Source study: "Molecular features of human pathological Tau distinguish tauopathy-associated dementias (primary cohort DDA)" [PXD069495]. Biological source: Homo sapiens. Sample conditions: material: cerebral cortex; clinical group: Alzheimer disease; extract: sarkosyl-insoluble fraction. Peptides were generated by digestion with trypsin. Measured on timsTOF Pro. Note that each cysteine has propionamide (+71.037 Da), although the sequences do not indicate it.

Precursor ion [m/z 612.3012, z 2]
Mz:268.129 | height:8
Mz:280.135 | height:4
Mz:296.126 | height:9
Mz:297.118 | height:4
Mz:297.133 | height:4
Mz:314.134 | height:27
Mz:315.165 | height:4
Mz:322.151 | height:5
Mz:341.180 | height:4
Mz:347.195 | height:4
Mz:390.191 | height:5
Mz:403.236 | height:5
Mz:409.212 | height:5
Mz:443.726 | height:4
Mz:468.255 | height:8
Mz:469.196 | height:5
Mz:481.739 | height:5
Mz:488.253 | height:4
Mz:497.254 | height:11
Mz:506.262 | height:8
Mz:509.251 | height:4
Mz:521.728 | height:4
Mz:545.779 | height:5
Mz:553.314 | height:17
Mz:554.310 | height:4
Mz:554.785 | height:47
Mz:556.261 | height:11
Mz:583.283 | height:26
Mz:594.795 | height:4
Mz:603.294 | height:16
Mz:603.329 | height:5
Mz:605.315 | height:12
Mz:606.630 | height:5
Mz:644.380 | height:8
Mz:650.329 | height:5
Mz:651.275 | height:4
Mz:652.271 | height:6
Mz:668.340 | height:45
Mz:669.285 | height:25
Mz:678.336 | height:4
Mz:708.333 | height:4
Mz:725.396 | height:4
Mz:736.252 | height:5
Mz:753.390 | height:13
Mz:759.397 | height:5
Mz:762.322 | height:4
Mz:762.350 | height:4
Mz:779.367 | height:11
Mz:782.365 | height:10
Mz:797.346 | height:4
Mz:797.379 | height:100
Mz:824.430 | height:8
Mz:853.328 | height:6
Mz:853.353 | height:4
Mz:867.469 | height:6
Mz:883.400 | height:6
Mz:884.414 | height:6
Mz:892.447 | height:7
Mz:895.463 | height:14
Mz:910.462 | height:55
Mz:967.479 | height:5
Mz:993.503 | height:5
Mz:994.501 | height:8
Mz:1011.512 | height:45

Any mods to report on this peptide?
The answer is no.

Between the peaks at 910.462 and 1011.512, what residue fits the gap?
Subtraction gives 101.050, which matches the residue mass of threonine (T) (101.048).

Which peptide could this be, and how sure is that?
DPTIEDSYRK
Match confidence: very strong, 99%

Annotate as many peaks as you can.
553.314 y4, 668.340 y5, 797.379 y6, 910.462 y7, 1011.512 y8, 506.262 y8^2, 554.785 y9^2, 314.134 b3, 556.261 b5, 650.329 y5-18, 779.367 y6-18, 390.191 y6-18^2, 892.447 y7-18, 993.503 y8-18, 497.254 y8-18^2, 545.779 y9-18^2, 296.126 b3-18, 409.212 b4-18, 603.294 parent-18^2

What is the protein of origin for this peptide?
Ras-related protein Rap-1A (RAP1A, P62834), residues 33 to 42; it is shared, with other genes numbering 4.